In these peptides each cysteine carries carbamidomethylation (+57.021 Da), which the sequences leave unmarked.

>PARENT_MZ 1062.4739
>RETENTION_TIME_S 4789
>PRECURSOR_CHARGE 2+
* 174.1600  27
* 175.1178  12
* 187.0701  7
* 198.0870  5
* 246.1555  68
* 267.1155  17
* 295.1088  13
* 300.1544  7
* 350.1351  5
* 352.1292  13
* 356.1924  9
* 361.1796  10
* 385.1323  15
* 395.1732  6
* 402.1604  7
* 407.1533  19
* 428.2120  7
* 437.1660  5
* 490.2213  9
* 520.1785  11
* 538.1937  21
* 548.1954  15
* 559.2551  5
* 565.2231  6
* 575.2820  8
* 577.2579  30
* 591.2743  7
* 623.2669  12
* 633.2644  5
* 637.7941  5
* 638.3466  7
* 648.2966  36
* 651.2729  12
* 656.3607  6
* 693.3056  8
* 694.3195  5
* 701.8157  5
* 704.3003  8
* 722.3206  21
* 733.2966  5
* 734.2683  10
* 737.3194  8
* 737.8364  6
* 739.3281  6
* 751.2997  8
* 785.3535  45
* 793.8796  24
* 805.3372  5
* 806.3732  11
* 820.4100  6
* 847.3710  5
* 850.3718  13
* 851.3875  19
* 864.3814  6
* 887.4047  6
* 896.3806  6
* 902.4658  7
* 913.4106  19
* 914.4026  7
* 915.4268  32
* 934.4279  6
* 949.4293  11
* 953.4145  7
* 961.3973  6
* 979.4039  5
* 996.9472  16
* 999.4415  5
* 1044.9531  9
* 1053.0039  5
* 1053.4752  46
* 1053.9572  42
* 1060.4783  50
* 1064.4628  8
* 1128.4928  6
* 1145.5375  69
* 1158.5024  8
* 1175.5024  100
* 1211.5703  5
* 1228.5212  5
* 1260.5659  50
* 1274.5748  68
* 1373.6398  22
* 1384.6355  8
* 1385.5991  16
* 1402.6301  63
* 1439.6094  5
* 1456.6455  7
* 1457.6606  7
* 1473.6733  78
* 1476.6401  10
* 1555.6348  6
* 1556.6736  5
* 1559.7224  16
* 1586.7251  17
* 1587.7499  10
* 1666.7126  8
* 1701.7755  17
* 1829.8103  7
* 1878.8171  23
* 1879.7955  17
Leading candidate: MYGADLAQVDFQHASEDAR (very high)
PTMs: none | Chemical formula: C90H134N26O32S | Monoisotopic mass: 2122.9378 Da | Matched intensity: 69% | Protein: Leukocyte elastase inhibitor (Serpinb1, G3GWX6) | Position in protein: 111-129 | Protein's organism: Cricetulus griseus | Precursor neutral mass: 2122.933 Da | Residues whose order the peaks leave open: none
Annotated peaks: y1 (175.1178), y2 (246.1555), y3 (361.1796), y4 (490.2213), y5 (577.2579), y6 (648.2966), y7 (785.3535), y8 (913.4106), y9 (1060.4783), y10 (1175.5024), y11 (1274.5748), y11^2 (637.7941), y12 (1402.6301), y12^2 (701.8157), y13 (1473.6733), y14 (1586.7251), y14^2 (793.8796), y15 (1701.7755), y15^2 (851.3875), y17 (1829.8103), y17^2 (915.4268), y18^2 (996.9472), b2 (295.1088), b3 (352.1292), b5 (538.1937), b6 (651.2729), b7 (722.3206), b8 (850.3718), b9 (949.4293), b10 (1064.4628), b13 (1476.6401), b17 (1878.8171), y5-18 (559.2551), y8-17 (896.3806), y10-17 (1158.5024), y12-18 (1384.6355), y12-17 (1385.5991), y12-17^2 (693.3056), y13-17 (1456.6455), b5-18 (520.1785), b6-18 (633.2644), b7-18 (704.3003), a2 (267.1155), a7 (694.3195), parent-18^2 (1053.4752), parent-17^2 (1053.9572), int(AD) (187.0701), int(ADL) (300.1544), int(YGAD) (407.1533), int(DLAQ) (428.2120), y13-17 13C (1457.6606)

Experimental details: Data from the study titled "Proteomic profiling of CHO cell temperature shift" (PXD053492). This one is from Cricetulus griseus. Protease: trypsin. Spectra from Orbitrap Eclipse, fragmentation method HCD.